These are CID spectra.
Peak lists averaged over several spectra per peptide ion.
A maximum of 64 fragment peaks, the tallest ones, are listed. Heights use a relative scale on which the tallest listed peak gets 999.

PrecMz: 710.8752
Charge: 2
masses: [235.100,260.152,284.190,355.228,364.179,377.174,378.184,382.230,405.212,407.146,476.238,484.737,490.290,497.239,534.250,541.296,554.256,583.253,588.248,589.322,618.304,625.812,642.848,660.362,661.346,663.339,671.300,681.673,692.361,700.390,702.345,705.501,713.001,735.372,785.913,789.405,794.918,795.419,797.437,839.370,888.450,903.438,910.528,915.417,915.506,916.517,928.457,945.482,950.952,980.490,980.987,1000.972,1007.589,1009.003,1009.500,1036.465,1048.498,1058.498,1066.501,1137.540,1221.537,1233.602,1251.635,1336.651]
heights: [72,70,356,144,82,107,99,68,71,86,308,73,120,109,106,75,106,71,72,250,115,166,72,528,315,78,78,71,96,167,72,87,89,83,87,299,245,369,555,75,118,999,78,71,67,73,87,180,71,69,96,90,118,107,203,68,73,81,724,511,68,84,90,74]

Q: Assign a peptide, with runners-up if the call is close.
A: VALAYNEALVDSR
P(correct): 99%

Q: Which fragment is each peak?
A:
mz,ion
377.174,y3 +DSR
476.238,y4 +V
589.322,y5 +L
660.362,y6 +A
789.405,y7 +E
903.438,y8 +N
1066.501,y9 +Y
1137.540,y10 +A
625.812,y11^2 +L
661.346,y12^2 +A
284.190,b3 +VAL
355.228,b4 +A
945.482,b9
1048.498,y9-H2O
1233.602,y11-NH3
928.457,b9-NH3
702.345,prec-NH3^2
235.100,int. AY
407.146,int. YNE